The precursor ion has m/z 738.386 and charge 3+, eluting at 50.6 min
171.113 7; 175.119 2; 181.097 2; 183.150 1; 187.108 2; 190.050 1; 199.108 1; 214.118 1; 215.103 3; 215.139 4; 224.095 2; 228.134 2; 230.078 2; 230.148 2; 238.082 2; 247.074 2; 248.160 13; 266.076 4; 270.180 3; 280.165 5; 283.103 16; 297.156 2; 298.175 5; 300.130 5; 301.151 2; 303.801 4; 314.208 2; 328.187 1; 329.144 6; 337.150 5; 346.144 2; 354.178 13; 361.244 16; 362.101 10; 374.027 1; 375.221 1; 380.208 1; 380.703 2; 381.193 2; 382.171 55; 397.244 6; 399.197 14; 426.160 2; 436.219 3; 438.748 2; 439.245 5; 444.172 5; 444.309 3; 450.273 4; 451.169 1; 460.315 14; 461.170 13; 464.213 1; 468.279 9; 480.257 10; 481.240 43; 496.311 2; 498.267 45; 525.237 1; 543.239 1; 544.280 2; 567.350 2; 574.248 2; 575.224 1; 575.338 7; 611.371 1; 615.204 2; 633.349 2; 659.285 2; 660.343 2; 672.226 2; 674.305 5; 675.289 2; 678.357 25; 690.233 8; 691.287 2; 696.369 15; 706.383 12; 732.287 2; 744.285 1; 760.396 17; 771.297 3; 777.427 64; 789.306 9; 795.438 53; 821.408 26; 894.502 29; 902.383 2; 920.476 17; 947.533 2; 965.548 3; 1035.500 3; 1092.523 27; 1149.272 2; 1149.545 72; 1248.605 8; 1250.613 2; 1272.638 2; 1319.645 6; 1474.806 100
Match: [+57.0215]-QNVVPTVVAVGGDVDMDVLTK, 0.70; alternatively anything else, 0.30
Explained peaks:
171.113  int. VA
181.097  int. PT-H2O
187.108  int. DV-CO
199.108  int. PT
214.118  int. NV
215.103  int. DV
215.139  int. LT
228.134  int. AVG
230.078  int. GGD
230.148  y(2)-H2O
247.074  int. DM
248.160  y(2)
270.180  int. VVA
280.165  int. VPT-H2O
283.103  b(2)-NH3
298.175  int. VPT
300.130  b(2)
314.208  int. VLT
328.187  int. DVL
329.144  int. VGGD
346.144  int. VDM
361.244  y(3)
362.101  int. DMD
382.171  b(3)-NH3
397.244  int. VVPT
399.197  b(3)
460.315  y(4)
461.170  int. DVDM
468.279  int. PTVVA
480.257  b(4)-H2O
481.240  b(4)-NH3
498.267  b(4)
567.350  int. PTVVAV
575.338  y(5)
678.357  b(6)-H2O
696.369  b(6)
706.383  y(6)
777.427  b(7)-H2O
795.438  b(7)
821.408  y(7)
894.502  b(8)
920.476  y(8)
947.533  b(9)-H2O
965.548  b(9)
1035.500  y(9)
1092.523  y(10)
1149.545  y(11)
1248.605  y(12)
1319.645  y(13)

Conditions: Organism of origin: Mus musculus. The sample: strain: C57BL/6; material: knee joint cartilage; health: osteoarthritis (anterior cruciate ligament transection). Proteolysis: trypsin. Run on Q Exactive HF.